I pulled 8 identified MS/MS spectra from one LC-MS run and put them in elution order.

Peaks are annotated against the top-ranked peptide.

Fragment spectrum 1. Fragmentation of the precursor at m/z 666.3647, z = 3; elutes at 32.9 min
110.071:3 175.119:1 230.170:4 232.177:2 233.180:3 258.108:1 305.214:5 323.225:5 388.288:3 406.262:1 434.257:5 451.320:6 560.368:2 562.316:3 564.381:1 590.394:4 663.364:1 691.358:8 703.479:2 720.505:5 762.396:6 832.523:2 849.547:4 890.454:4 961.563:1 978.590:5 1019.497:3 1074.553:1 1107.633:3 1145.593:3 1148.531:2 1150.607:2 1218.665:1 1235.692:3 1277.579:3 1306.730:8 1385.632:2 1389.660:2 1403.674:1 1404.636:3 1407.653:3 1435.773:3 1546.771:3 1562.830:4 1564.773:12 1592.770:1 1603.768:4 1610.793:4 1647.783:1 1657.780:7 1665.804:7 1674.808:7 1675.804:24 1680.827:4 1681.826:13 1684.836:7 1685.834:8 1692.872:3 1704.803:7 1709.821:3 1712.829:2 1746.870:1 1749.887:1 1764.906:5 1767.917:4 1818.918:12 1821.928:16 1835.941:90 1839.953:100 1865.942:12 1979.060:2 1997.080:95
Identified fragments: y1 +K(tmtpro) 451.320, y3 +LR 720.505, y4 +E 849.547, y5 +E 978.590, y6 +E 1107.633, y7 +Q 1235.692, y8 +A 1306.730, y9 +E 1435.773, b1 +(tmtpro)-E 434.257, b2 +Q 562.316, b3 +E 691.358, b4 +A 762.396, b5 +Q 890.454, b6 +E 1019.497, b7 +E 1148.531, b8 +E 1277.579, b10 +LR 1546.771, y2-NH3 590.394, y3-NH3 703.479, y4-NH3 832.523, y5-NH3 961.563, y7-NH3 1218.665, a1 406.262, a3 663.364, prec 1997.080, whole tag 305.214
Proposed peptide: (tmtpro)-EQEAQEEELRK(tmtpro) (0.90)
Monoisotopic mass: 1996.0722 Da | Error: +0.0 ppm | Share of listed intensity explained: 32% | Bond coverage: 9 of 10

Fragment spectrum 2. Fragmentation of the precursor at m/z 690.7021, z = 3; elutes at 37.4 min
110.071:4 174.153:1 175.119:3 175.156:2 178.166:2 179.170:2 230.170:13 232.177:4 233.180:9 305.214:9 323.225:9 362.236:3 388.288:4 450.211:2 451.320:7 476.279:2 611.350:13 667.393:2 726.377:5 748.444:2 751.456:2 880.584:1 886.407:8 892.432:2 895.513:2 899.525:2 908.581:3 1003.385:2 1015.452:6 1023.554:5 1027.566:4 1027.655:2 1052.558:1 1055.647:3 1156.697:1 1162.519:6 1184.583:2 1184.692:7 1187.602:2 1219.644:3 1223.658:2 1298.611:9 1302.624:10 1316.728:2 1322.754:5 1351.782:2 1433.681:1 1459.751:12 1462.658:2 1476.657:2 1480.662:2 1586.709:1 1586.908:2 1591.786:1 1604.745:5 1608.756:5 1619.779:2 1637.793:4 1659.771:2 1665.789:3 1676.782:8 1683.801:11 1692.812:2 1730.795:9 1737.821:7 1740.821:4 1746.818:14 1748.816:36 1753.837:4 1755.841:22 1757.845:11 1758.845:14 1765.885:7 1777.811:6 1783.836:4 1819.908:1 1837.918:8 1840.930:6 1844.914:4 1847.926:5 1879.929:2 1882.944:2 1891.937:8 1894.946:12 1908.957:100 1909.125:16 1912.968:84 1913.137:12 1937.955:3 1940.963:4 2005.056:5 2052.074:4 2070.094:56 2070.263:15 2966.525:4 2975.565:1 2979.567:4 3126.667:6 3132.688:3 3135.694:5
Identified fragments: y1 +K(tmtpro) 451.320, y2 +C(cam) 611.350, y3 +D 726.377, y4 +C(cam) 886.407, y5 +E 1015.452, y6 +F 1162.519, b1 +(tmtpro)-G 362.236, b2 +N 476.279, b3 +K(tmtpro) 908.581, b4 +F 1055.647, b5 +E 1184.692, b7 +C(cam)D 1459.751, b8 +C(cam) 1619.779, a3 880.584, a4 1027.655, a5 1156.697, a8 1591.786, prec 2070.094, whole tag 305.214
Proposed peptide: (tmtpro)-GNK(tmtpro)FEC(cam)DC(cam)K(tmtpro) (0.90)
Monoisotopic mass: 2069.0856 Da | Error: -0.5 ppm | Share of listed intensity explained: 20% | Bond coverage: 8 of 8

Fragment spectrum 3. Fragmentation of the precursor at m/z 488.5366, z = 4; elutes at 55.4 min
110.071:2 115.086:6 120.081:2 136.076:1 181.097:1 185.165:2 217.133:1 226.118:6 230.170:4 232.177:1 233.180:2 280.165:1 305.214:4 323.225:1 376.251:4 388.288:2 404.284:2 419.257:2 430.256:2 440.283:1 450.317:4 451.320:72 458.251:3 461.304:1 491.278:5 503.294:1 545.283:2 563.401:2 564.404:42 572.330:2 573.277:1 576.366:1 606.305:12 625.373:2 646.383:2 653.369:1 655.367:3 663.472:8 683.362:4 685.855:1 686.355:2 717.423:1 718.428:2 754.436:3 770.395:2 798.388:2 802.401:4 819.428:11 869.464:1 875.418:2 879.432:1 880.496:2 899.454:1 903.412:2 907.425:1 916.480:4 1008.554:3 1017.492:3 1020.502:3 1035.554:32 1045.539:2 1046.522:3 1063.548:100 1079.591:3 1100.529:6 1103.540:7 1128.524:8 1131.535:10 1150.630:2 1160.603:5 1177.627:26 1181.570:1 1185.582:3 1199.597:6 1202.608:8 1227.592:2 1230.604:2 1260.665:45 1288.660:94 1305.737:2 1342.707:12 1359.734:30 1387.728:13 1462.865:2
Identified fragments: y1 +K(tmtpro) 451.320, y2 +I 564.404, y3 +V 663.472, b1 +(tmtpro)-A 376.251, b2 +D 491.278, b3 +D 606.305, b5 +GR 819.428, b6 +P 916.480, b7 +F 1063.548, b8 +P 1160.603, b9 +Q 1288.660, b10 +V 1387.728, b5-NH3 802.401, b6-NH3 899.454, b7-H2O 1045.539, b7-NH3 1046.522, b10-NH3++ 685.855, a7 1035.554, a9 1260.665, a10 1359.734, PQ internal 226.118, GRPF internal 458.251, imm(F) 120.081, whole tag 305.214, b10-NH3++ isotope 686.355
Proposed peptide: (tmtpro)-ADDGRPFPQVIK(tmtpro) (0.99)
Monoisotopic mass: 1950.1184 Da | Error: -0.6 ppm | Share of listed intensity explained: 73% | Bond coverage: 10 of 11

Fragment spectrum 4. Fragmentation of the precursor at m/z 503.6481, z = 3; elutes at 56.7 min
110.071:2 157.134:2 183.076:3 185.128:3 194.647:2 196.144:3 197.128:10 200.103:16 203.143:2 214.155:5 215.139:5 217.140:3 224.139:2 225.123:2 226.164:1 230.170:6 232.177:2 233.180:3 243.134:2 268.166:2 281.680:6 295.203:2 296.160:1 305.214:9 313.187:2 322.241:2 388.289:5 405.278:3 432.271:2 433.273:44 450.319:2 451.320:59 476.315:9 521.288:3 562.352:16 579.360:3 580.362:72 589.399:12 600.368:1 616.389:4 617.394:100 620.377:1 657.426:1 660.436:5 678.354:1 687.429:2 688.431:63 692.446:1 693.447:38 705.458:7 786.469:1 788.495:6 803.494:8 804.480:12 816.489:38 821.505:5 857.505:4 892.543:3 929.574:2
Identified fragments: y1 +K(tmtpro) 451.320, y1++ 226.164, y2 +E 580.362, y3 +L 693.447, y4 +Q 821.505, y5 +A 892.543, b1 +(tmtpro)-Q 433.273, b3 +AL 617.394, b4 +A 688.431, b5 +Q 816.489, b6 +L 929.574, y2-H2O 562.352, y2-H2O++ 281.680, y4-H2O 803.494, y4-NH3 804.480, b3-NH3 600.368, a1 405.278, a2 476.315, a3 589.399, a4 660.436, a5 788.495, AL-CO internal 157.134, AL internal 185.128, AQ internal 200.103, LE-CO internal 215.139, LE-H2O internal 225.123, LE internal 243.134, LAQ internal 313.187, whole tag 305.214
Proposed peptide: (tmtpro)-QALAQLEK(tmtpro) (0.99)
Monoisotopic mass: 1507.9219 Da | Error: +0.4 ppm | Share of listed intensity explained: 86% | Bond coverage: 6 of 7

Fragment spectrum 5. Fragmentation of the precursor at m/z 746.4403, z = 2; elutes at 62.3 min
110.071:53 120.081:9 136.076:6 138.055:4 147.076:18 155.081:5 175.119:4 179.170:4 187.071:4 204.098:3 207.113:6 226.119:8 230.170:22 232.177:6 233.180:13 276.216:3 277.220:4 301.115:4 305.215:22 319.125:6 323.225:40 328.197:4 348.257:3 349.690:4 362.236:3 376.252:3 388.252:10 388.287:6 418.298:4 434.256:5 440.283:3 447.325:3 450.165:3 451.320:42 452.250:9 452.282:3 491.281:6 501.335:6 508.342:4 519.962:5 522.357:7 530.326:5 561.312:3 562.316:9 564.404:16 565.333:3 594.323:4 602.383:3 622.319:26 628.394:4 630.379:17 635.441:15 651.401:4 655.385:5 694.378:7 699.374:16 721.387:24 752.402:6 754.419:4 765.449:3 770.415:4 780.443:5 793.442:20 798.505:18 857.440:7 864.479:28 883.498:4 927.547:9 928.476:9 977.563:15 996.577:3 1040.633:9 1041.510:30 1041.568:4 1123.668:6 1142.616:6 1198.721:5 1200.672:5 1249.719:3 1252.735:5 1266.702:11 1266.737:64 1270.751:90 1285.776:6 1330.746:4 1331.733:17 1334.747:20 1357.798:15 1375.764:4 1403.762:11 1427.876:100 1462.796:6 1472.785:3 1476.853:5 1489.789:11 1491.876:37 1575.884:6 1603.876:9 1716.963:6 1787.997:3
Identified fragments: y1 +K(tmtpro) 451.320, y2 +L 564.404, y3 +A 635.441, y4 +Y 798.505, y5 +E 927.547, y6 +L 1040.633, b1 +(tmtpro)-M(ox) 452.250, b2 +L 565.333, b3 +E 694.378, b4 +Y 857.440, b5 +A 928.476, b6 +L 1041.568, b2-CH4SO 501.335, b3-CH4SO 630.379, b4-CH4SO 793.442, b5-CH4SO 864.479, b6-CH4SO 977.563, prec 1491.876, imm(Y) 136.076, whole tag 305.215
Proposed peptide: (tmtpro)-M(ox)LEYALK(tmtpro) (0.90)
Monoisotopic mass: 1490.8664 Da | Error: -0.2 ppm | Share of listed intensity explained: 26% | Bond coverage: 6 of 6

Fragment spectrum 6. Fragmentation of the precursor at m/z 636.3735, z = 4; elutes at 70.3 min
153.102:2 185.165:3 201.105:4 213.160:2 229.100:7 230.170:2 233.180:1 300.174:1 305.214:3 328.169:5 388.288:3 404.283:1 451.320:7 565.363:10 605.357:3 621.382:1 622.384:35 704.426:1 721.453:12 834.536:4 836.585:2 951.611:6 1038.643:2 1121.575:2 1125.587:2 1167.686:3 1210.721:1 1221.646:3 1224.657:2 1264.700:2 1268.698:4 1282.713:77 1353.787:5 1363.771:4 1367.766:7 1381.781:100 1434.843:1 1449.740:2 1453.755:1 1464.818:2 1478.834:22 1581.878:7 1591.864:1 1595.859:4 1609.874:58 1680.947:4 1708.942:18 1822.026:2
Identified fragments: y1 +K(tmtpro) 451.320, y2 +N 565.363, y3 +G 622.384, y4 +V 721.453, y5 +L 834.536, y12 1591.864, b1 +(tmtpro)-V 404.283, b2 +K(tmtpro) 836.585, b3 +D 951.611, b4 +S 1038.643, b5 +E 1167.686, b6 +D 1282.713, b7 +V 1381.781, b8 +P 1478.834, b9 +M 1609.874, b10 +V 1708.942, b11 +L 1822.026, y3-NH3 605.357, y4-NH3 704.426, b6-H2O 1264.700, b7-H2O 1363.771, a7 1353.787, a9 1581.878, a10 1680.947, VL-CO internal 185.165, PM-CO internal 201.105, VL internal 213.160, PM internal 229.100, VPM internal 328.169, whole tag 305.214
Proposed peptide: (tmtpro)-VK(tmtpro)DSEDVPMVLVGNK(tmtpro) (0.99)
Monoisotopic mass: 2541.4658 Da | Error: -0.4 ppm | Share of listed intensity explained: 91% | Bond coverage: 14 of 14

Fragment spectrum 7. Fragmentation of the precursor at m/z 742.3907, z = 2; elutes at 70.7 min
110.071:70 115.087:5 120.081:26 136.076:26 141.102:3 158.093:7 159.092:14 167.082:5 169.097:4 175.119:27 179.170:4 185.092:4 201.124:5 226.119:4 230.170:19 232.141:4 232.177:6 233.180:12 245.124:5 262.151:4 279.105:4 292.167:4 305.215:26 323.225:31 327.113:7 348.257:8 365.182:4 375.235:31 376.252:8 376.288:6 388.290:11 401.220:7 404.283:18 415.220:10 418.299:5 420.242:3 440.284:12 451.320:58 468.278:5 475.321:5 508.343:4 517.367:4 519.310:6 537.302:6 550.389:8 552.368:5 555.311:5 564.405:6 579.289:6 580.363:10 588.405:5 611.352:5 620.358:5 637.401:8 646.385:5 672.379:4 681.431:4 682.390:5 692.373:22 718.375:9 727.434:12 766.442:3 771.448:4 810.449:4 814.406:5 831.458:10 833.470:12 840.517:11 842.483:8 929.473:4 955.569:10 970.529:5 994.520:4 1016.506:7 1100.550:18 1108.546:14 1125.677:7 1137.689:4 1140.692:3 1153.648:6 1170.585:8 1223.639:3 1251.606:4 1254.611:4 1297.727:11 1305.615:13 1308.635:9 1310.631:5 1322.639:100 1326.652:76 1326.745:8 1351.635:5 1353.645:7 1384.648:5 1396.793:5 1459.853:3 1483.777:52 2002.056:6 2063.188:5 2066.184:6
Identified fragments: y1 +R 175.119, y2 +S 262.151, y3 +L 375.235, y7 929.473, y8 +S 1016.506, b1 +(tmtpro)-Y 468.278, b2 +S 555.311, b3 +Y 718.375, b4 +L 831.458, b5 +Y 994.520, y1-NH3 158.093, y2-NH3 245.124, b2-H2O 537.302, a1 440.284, prec 1483.777, imm(Y) 136.076, whole tag 305.215
Proposed peptide: (tmtpro)-YSYLYDLSR (0.90)
Monoisotopic mass: 1482.7679 Da | Error: -0.7 ppm | Share of listed intensity explained: 21% | Bond coverage: 8 of 8
Apparently also in the isolation window: (tmtpro)-C(cam)GGLHVGDAVLAVNGVNLR (3+, m/z 742.41): b3 579.289, y6 672.379, b4 692.373, y7 771.448, y8 842.483, y9 955.569, b8 1100.550, y11 1125.677, y13 1297.727, y14 1396.793

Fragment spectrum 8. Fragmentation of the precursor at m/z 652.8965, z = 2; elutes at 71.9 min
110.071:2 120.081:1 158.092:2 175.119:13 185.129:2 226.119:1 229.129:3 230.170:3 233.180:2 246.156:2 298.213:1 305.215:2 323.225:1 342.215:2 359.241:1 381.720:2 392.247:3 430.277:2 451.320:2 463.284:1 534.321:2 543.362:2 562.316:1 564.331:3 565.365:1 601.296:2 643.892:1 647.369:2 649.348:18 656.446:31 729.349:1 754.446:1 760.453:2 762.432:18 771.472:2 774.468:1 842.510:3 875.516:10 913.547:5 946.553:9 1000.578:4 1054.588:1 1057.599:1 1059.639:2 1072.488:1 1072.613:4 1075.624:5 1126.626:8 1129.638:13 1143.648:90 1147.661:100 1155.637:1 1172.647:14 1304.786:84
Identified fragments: y1 +R 175.119, y2 +A 246.156, y3 +L 359.241, y4 +A 430.277, y5 +I 543.362, y6 +I 656.446, y7 +D 771.472, y8 +A 842.510, y9 +A 913.547, b1 +(tmtpro)-S 392.247, b2 +A 463.284, b3 +A 534.321, b4 +D 649.348, b5 +I 762.432, b6 +I 875.516, b7 +A 946.553, b8 +L 1059.639, y1-NH3 158.092, y2-NH3 229.129, y3-NH3 342.215, y7-NH3 754.446, prec-H2O++ 643.892, prec 1304.786, IIA internal 298.213, whole tag 305.215
Proposed peptide: (tmtpro)-SAADIIALAR (0.99)
Monoisotopic mass: 1303.7784 Da | Error: +0.0 ppm | Share of listed intensity explained: 44% | Bond coverage: 9 of 9

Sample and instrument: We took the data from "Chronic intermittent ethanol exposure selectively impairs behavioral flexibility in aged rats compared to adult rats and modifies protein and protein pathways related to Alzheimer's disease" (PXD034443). Sample species: Rattus norvegicus. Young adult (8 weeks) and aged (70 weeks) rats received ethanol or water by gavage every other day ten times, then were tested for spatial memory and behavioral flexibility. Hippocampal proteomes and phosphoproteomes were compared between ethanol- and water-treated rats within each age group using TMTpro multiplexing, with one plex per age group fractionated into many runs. Sample details: material: hippocampus; time: aged (70 weeks old at start); tmt mix: ethanol gavage and water gavage rats; fraction: 7. For digestion, trypsin was used. Data acquired on Q Exactive HF.